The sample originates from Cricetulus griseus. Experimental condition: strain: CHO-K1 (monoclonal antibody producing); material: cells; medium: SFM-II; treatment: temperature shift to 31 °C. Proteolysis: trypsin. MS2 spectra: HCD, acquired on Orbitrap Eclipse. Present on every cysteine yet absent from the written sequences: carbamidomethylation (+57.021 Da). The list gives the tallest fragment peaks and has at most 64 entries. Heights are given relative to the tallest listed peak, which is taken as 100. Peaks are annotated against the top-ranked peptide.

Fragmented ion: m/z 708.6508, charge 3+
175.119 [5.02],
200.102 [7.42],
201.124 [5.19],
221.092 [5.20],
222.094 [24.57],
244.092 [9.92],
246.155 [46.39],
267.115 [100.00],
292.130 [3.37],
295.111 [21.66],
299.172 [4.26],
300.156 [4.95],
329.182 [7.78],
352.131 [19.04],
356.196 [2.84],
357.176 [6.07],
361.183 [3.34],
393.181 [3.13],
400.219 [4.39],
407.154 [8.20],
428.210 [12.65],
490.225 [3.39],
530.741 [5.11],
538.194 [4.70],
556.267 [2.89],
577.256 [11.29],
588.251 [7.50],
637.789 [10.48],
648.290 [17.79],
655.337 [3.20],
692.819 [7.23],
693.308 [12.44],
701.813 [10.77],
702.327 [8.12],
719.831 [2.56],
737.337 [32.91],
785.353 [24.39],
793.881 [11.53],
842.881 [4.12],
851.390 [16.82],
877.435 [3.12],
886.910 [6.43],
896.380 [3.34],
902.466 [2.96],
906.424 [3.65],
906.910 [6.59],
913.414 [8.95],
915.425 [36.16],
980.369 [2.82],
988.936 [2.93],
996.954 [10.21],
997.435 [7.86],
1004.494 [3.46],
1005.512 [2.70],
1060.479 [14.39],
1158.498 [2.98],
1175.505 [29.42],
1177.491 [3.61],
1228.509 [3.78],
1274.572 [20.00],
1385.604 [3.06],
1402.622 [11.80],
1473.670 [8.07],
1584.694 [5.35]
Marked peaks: 175.119 is y1 | 246.155 is y2 | 361.183 is y3 | 490.225 is y4 | 577.256 is y5 | 648.290 is y6 | 785.353 is y7 | 393.181 is y7 2+ | 913.414 is y8 | 1060.479 is y9 | 530.741 is y9 2+ | 1175.505 is y10 | 588.251 is y10 2+ | 1274.572 is y11 | 637.789 is y11 2+ | 1402.622 is y12 | 701.813 is y12 2+ | 1473.670 is y13 | 737.337 is y13 2+ | 793.881 is y14 2+ | 851.390 is y15 2+ | 886.910 is y16 2+ | 915.425 is y17 2+ | 996.954 is y18 2+ | 295.111 is b2 | 352.131 is b3 | 538.194 is b5 | 896.380 is y8-NH3 | 1385.604 is y12-NH3 | 692.819 is y12-H2O 2+ | 693.308 is y12-NH3 2+ | 842.881 is y15-NH3 2+ | 906.424 is y17-H2O 2+ | 906.910 is y17-NH3 2+ | 267.115 is a2 | 200.102 is int(AQ) | 221.092 is int(YG) | 244.092 is int(GAD) | 292.130 is int(YGA) | 299.172 is int(AQV) | 300.156 is int(ADL) | 357.176 is int(GADL) | 407.154 is int(YGAD) | 428.210 is int(DLAQ)
Top candidate: MYGADLAQVDFQHASEDAR (prob. 99%)
Formula: C90H134N26O32S; Calculated mass: 2122.9378 Da; Mass error: -3.4 ppm; Intensity explained: 85%; From protein: Leukocyte elastase inhibitor (Serpinb1, G3GWX6); Protein positions: 111-129; Precursor neutral mass: 2122.931 Da; Order not fixed by the main ion series: none